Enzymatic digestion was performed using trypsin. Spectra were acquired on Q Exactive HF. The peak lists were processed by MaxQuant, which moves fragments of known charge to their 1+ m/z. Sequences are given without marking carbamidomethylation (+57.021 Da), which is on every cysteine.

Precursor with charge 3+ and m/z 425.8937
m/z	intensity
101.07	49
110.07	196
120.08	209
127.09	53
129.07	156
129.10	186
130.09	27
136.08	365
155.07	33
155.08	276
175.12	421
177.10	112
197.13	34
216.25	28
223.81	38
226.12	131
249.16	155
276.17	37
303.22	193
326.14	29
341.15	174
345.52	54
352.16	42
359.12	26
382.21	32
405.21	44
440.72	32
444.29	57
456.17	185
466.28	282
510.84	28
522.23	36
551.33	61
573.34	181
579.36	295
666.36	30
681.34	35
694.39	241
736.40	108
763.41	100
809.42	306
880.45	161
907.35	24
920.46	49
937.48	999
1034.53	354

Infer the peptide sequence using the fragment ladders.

The precursor at m/z 425.8937, charge 3+, has a neutral mass of 1274.659 Da.

y ladder as read from the C-terminus, with water plus a proton (19.018) as the base:
y1 175.12: +156.10 = R
y2 303.22: +128.10 = K
y3 466.28: +163.06 = Y
y4 579.36: +113.08 = L/I
y5 694.39: +115.03 = D
y6 809.42: +115.03 = D
y7 880.45: +71.03 = A
y8 937.48: +57.03 = G
y9 1034.53: +97.05 = P
The last y ion falls 241.14 short of MH+, which corresponds to a gap consistent with L/I + Q

Combined: (241.14 Da)PGADDLYKR. These steps give only the mass of each gap. I and L are not distinguished.

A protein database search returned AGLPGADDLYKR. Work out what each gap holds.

AGL accounts for the 241.14 gap (calc. 241.143).
Peptide mass: 1274.662 Da (calculated).

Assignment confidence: confident, 99%
Identified fragments:
mz,ion
937.48,y8
175.12,y1
136.08,imm. Y
1034.53,y9
809.42,y6
579.36,y4
466.28,y3
155.08,int PG
694.39,y5
303.22,y2
456.17,int PGADD
341.15,int PGAD
880.45,y7
129.07,b2
226.12,int PGA
345.52,y9³⁺
127.09,int PG-CO
920.46,y8-NH3
101.07,a2
405.21,y6²⁺
440.72,y7²⁺
359.12,int GADD